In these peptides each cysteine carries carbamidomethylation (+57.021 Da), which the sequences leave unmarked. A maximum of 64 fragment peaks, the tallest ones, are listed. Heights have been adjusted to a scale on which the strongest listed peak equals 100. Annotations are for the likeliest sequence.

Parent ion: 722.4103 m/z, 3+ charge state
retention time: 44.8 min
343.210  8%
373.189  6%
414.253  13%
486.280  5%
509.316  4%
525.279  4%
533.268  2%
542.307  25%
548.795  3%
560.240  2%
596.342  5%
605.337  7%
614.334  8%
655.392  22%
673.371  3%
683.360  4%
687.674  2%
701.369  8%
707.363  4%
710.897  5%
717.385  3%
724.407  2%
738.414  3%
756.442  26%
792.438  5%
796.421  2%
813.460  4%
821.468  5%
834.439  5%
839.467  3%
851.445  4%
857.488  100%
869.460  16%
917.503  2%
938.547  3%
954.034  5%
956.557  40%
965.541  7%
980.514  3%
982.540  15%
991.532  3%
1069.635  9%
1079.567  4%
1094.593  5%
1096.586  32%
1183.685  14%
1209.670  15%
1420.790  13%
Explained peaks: 857.488 is y8, 956.557 is y9, 1096.586 is b11, 756.442 is y7, 542.307 is y5, 655.392 is y6, 869.460 is b9, 982.540 is b10, 1209.670 is b12, 1183.685 is y11, 414.253 is y4, 1069.635 is y10, 343.210 is y3, 701.369 is b7, 614.334 is b6, 373.189 is b4, 486.280 is b5, 851.445 is b9-H2O, 1079.567 is b11-NH3, 525.279 is y5-NH3, 683.360 is b7-H2O, 673.371 is a7, 938.547 is y9-H2O
Peptide: MLGALQSPAINLVTTLQAPAR
Certainty: 99%
Runners-up: n/a
Formula: C95H165N27O28S; Calculated mass: 2164.2038 Da; Error: +2.4 ppm; Explained intensity: 79%; Bond coverage: 14 of 20; Measured neutral mass: 2164.209 Da; Order not shown by the fragments: M1-A4, P8-A9, P19-R21

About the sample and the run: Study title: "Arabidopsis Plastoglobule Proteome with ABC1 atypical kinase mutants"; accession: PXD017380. Species sampled: Arabidopsis thaliana. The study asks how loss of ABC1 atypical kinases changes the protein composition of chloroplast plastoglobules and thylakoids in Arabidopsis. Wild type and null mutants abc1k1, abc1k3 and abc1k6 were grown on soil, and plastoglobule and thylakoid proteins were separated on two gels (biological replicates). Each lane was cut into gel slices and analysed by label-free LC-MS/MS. Proteins were digested with trypsin. Acquisition instrument: Q Exactive.